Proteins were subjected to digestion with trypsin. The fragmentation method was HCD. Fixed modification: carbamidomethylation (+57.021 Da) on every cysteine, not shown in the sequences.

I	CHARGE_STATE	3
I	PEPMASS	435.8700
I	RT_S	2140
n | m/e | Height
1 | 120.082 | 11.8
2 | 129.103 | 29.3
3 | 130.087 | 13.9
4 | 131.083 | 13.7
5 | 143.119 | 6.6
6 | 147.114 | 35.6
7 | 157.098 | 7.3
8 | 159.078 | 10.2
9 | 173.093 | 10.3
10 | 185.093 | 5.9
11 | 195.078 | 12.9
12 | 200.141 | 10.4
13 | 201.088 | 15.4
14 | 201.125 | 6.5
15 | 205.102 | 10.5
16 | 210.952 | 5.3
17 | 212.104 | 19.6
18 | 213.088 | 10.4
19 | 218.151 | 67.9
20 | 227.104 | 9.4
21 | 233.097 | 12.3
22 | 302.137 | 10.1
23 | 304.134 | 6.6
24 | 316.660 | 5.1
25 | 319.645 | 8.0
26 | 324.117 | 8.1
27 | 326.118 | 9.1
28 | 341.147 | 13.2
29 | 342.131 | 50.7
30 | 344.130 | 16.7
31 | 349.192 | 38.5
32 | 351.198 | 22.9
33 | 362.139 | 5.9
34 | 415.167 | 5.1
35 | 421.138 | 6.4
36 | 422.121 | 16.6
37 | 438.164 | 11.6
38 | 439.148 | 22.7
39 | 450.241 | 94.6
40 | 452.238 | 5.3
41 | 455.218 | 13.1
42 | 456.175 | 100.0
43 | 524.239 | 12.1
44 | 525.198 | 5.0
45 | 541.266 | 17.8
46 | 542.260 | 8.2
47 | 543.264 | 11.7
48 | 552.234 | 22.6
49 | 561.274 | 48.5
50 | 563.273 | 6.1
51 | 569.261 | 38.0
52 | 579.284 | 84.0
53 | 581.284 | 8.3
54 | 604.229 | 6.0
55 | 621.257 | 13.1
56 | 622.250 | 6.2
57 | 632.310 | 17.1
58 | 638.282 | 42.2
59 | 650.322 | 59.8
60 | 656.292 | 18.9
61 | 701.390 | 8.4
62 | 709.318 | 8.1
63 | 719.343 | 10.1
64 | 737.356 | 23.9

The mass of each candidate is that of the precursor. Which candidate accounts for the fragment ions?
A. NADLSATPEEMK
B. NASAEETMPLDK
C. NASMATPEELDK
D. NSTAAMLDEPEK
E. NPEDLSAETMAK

Best fit: E
The b and y ions that match come to 1 for A, 1 for B, 1 for C, 1 for D and 12 for E.

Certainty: 90%
Ions assigned:
129.103	y1-H2O
130.087	y1-NH3
131.083	int. SA-CO
147.114	y1
159.078	int. SA
173.093	int. AE-CO
195.078	b2-NH3
200.141	y2-H2O
201.088	int. AE
201.125	y2-NH3
205.102	int. TM-CO
212.104	b2
218.151	y2
227.104	int. PE
233.097	int. TM
302.137	int. AET
304.134	int. TMA
316.660	y6-H2O++
341.147	b3
342.131	int. PED
344.130	int. ETM-H2O
349.192	y3
362.139	int. ETM
438.164	b4-H2O
439.148	b4-NH3
450.241	y4
455.218	int. PEDL
456.175	b4
541.266	a5
552.234	b5-NH3
561.274	y5-H2O
569.261	b5
579.284	y5
632.310	y6-H2O
638.282	b6-H2O
650.322	y6
656.292	b6
709.318	b7-H2O
719.343	y7-H2O
737.356	y7